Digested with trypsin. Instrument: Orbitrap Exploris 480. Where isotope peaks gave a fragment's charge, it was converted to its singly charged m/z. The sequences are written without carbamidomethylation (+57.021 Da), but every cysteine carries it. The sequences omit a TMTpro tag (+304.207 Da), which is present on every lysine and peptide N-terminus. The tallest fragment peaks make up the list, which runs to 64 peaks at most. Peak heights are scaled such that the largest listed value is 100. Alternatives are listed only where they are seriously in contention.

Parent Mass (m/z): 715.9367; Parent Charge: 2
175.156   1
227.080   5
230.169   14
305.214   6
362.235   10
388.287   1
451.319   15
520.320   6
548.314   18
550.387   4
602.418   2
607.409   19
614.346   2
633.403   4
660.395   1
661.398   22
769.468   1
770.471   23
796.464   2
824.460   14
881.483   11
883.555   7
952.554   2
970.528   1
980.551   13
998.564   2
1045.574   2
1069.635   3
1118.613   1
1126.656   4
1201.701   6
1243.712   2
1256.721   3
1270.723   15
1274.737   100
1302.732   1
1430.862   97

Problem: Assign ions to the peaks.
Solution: {"305.214": "whole tag", "362.235": "b1", "451.319": "y1", "520.320": "a2", "548.314": "b2", "550.387": "y2", "607.409": "y3", "633.403": "a3", "661.398": "b3", "770.471": "y4", "796.464": "a4", "824.460": "b4", "881.483": "b5", "883.555": "y5", "952.554": "a6", "980.551": "b6", "1069.635": "y6", "1430.862": "parent"}

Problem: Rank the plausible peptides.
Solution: GWIYGVK - high, 99%

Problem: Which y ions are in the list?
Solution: y1, y2, y3, y4, y5 and y6.

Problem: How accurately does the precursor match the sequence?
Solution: Since the calculated m/z is 715.9362, the error works out to +0.7 ppm.

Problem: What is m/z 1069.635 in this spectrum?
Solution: That's y6 at m/z 1069.635, in other words the last 6 residues (WIYGVK), charge 1+.

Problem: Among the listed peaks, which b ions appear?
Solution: b1, b2, b3, b4, b5 and b6.